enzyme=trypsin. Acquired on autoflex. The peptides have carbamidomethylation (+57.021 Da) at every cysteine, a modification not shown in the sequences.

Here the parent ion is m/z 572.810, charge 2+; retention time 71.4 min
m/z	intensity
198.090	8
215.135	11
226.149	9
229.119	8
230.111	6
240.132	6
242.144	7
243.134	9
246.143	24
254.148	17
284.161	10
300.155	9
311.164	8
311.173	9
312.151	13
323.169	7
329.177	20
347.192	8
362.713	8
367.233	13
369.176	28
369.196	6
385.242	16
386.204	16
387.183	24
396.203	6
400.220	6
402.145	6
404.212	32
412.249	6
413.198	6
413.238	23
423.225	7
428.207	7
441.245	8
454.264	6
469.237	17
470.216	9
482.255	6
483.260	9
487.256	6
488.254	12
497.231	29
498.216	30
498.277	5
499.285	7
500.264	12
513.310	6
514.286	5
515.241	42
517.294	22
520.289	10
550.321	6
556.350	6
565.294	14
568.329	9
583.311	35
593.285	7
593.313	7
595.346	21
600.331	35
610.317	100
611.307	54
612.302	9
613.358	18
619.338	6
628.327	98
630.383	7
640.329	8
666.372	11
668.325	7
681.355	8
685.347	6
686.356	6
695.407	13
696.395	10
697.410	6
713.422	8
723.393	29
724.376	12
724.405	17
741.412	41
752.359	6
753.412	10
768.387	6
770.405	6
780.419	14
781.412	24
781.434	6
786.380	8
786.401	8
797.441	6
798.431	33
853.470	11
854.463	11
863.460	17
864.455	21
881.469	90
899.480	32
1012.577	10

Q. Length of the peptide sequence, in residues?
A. The peptide is 11 residues long.

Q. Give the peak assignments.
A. 198.090 (b2-H2O) | 229.119 (y2-NH3) | 243.134 (int(EL)) | 246.143 (y2) | 300.155 (int(LGE)) | 311.173 (b3-H2O) | 312.151 (b3-NH3) | 329.177 (b3) | 347.192 (y3) | 369.176 (b4-NH3) | 385.242 (int(LIGT)) | 386.204 (b4) | 387.183 (y4-NH3) | 404.212 (y4) | 413.238 (int(LGEL)) | 497.231 (b5-H2O) | 498.216 (b5-NH3) | 499.285 (y5-H2O) | 500.264 (y5-NH3) | 515.241 (b5) | 517.294 (y5) | 600.331 (a6) | 610.317 (b6-H2O) | 611.307 (b6-NH3) | 613.358 (y6-NH3) | 628.327 (b6) | 630.383 (y6) | 723.393 (b7-H2O) | 724.376 (b7-NH3) | 741.412 (b7) | 780.419 (b8-H2O) | 781.412 (b8-NH3) | 798.431 (b8) | 881.469 (b9-H2O) | 899.480 (b9) | 1012.577 (b10)

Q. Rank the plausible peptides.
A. QSLGELIGTLN, firm

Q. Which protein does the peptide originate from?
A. Triosephosphate isomerase (TPI1, P60174), residues 20 to 30.

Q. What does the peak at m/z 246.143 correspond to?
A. The annotation at m/z 246.143 is y2, which stands for the last 2 residues (LN), charge 1+.

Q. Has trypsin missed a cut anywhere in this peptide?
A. Missed sites: 0.